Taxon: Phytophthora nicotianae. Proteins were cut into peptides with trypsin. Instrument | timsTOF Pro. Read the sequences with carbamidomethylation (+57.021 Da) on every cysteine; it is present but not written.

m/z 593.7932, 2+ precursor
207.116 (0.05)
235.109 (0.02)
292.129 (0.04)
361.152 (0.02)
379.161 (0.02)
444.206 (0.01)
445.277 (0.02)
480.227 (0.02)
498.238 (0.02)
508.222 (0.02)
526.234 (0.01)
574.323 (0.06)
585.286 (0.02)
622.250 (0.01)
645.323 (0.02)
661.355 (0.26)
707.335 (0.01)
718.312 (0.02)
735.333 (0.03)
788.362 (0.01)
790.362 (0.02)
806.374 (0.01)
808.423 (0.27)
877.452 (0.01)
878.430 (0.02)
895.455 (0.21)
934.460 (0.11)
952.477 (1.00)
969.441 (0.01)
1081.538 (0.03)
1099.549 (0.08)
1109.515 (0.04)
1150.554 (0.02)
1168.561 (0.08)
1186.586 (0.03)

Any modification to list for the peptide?
No, there is none to report.

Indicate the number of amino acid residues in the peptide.
It has 11 residues.

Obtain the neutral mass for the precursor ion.
The m/z less the proton mass (1.00728), all multiplied by 2, is 1185.572 Da.

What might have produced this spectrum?
1) SFGSFSENLAK (99%)

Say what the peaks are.
207.116: a2, 235.109: b2, 292.129: b3, 361.152: b4-H2O, 379.161: b4, 445.277: y4, 498.238: a5, 508.222: b5-H2O, 526.234: b5, 574.323: y5, 585.286: parent-NH3 2+, 661.355: y6, 808.423: y7, 877.452: y8-H2O, 878.430: y8-NH3, 895.455: y8, 934.460: y9-H2O, 952.477: y9, 969.441: b9, 1081.538: y10-H2O, 1099.549: y10, 1186.586: parent

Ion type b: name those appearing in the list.
b2, b3, b4, b5 and b9.